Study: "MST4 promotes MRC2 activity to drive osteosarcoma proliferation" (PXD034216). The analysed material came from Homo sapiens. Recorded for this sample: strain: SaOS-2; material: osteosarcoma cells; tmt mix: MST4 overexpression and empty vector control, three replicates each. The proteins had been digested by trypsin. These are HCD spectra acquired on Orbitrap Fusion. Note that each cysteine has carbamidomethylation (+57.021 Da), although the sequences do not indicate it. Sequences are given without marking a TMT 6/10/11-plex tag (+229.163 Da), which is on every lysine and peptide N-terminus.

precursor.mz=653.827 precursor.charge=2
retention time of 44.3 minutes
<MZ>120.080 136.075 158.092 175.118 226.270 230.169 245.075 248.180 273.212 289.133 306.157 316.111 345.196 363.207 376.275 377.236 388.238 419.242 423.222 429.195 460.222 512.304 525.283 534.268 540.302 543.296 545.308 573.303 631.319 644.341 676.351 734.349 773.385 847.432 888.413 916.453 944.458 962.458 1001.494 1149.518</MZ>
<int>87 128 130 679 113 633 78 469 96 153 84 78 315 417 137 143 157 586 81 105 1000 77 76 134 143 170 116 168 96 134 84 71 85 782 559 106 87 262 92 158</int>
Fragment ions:
175.118,y1+ +R
306.157,y2+ +M
419.242,y3+ +I
534.268,y4+ +D
734.349,y6+ +AE
847.432,y7+ +L
962.458,y8+ +N[Deamidated]
345.196,b1+ +D
460.222,b2+ +N[Deamidated]
573.303,b3+ +L
644.341,b4+ +A
773.385,b5+ +E
888.413,b6+ +D
1001.494,b7+ +I
158.092,y1-NH3+
289.133,y2-NH3+
545.308,a3+
245.075,int. ED
316.111,int. AED
429.195,int. N[Deamidated]LAE
230.169,whole tag
Candidate: DN[Deamidated]LAEDIMR - 0.99
Modifications: deamidation on N2 | Calculated mass: 1305.6438 Da | Bonds covered: 8 of 8 | Source protein: Vimentin (VIM, P08670) | Residues: 176-184 | Organism: Homo sapiens | Precursor neutral mass: 1305.639 Da | Order not shown by the fragments: none